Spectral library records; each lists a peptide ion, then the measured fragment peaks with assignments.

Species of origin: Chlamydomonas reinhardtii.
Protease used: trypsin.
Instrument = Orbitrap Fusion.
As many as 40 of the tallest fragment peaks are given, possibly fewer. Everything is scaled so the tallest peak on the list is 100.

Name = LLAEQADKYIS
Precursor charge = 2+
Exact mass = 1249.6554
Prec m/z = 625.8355
#	Mass	norm. int.	annotation
1	136.076	60	immonium Y
2	193.097	18
3	199.180	100	a2
4	201.087	16	int(AE)
5	216.098	11
6	219.134	13	y2
7	227.175	51	b2
8	255.495	11
9	296.535	12
10	298.212	18	b3
11	329.145	15	int(AEQ)
12	416.159	11
13	446.237	28
14	469.662	11
15	502.774	40
16	519.709	13
17	555.313	14	b5
18	588.828	11
19	664.318	14
20	696.356	18	y6
21	724.379	16
22	741.377	14	b7
23	779.428	13
24	791.440	12
25	794.416	13
26	806.368	19
27	829.897	21
28	848.415	11
29	854.840	11
30	866.756	12
31	869.473	48	b8
32	891.468	35
33	919.449	20
34	953.457	18	y8
35	982.557	12
36	1024.495	37	y9
37	1029.144	11
38	1032.536	77	b9
39	1160.694	11
40	1249.235	12
//
Certainty: 0.99

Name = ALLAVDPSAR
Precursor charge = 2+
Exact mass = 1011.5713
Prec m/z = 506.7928
#	Mass	norm. int.	annotation
1	120.081	11
2	149.841	7
3	157.134	38	a2
4	173.485	18
5	175.119	9	y1
6	180.902	7
7	185.128	29	b2
8	243.428	7
9	253.191	8
10	298.213	33	b3
11	318.496	8
12	361.288	7
13	369.249	12	b4
14	413.216	7	y4-NH3
15	419.994	14
16	426.802	7
17	430.240	100	y4
18	438.023	7
19	450.820	7
20	459.940	8
21	465.963	7
22	491.463	7
23	517.424	7
24	545.268	13	y5
25	546.912	7
26	560.106	7
27	561.813	7
28	571.361	7
29	644.336	34	y6
30	715.374	50	y7
31	734.503	7
32	754.305	7
33	783.759	7
34	814.385	7
35	828.457	26	y8
36	835.721	8
37	902.220	7
38	950.879	7
39	974.111	7
40	1015.623	8
//
Certainty: 0.99

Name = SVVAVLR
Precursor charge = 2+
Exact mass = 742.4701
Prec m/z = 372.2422
#	Mass	norm. int.	annotation
1	111.044	4
2	114.091	4
3	120.081	9
4	129.055	6
5	129.102	3
6	143.118	6	int(VA-CO)
7	147.065	3
8	147.113	2
9	156.113	2
10	158.092	3	y1-NH3
11	159.113	100	a2
12	171.113	8	int(VA)
13	171.149	2
14	175.119	16	y1
15	185.165	2	int(VL-CO)
16	187.108	20	b2
17	204.134	4
18	213.160	2	int(VL)
19	225.160	2
20	231.113	6
21	233.165	2
22	262.140	2
23	270.181	6	int(VVA)
24	271.176	12	y2-NH3
25	279.192	2	y5^2
26	285.009	4
27	286.009	7
28	286.176	3	b3
29	288.203	5	y2
30	351.203	3
31	356.069	10
32	370.244	3	y3-NH3
33	387.271	17	y3
34	441.281	2	y4-NH3
35	458.308	47	y4
36	466.230	3
37	482.224	3
38	540.350	2	y5-NH3
39	557.377	92	y5
40	629.294	2
//
Certainty: 0.98